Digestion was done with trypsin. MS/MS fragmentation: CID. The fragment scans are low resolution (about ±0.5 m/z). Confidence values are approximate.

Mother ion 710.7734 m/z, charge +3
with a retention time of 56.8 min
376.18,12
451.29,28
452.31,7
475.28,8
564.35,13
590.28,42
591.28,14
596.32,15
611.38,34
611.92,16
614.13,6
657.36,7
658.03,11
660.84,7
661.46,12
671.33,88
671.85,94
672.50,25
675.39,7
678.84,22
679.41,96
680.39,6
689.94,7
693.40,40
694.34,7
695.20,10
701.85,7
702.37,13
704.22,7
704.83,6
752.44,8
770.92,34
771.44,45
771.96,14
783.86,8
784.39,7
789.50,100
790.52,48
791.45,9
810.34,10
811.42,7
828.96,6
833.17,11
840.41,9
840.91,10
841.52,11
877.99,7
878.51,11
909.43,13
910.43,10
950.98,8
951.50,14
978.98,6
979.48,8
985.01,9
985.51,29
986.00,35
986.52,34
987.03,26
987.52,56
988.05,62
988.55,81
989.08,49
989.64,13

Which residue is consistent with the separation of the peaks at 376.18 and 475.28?
The residue mass of valine (V) is 99.07, which matches the gap of 99.10.

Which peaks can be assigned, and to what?
b1 at 376.18, y1 at 451.29, y1 M+1 at 452.31, b2 at 475.28, y2 at 564.35, b3 at 590.28, b3 M+1 at 591.28, y5^2 at 611.38, y6^2 at 660.84, b7^2 at 671.85, y3-17 at 675.39, precursor-18^3 at 704.83, y8^2 at 770.92, b9^2 at 783.86, y4 at 789.50, y4 M+1 at 790.52, b5 at 810.34, b10^2 at 840.91, y10^2 at 878.51, b6 at 909.43, b6 M+1 at 910.43

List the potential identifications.
[TMTpro]-AVDGYVK[TMTpro]PQIK[TMTpro]
Reliability: firm

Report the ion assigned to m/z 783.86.
That's b9^2 at m/z 783.86, in other words the first 9 residues (AVDGYVKPQ), charge 2+.

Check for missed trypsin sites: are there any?
Count: 0.

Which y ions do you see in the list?
y1, y2, y4, y5, y6, y8 and y10.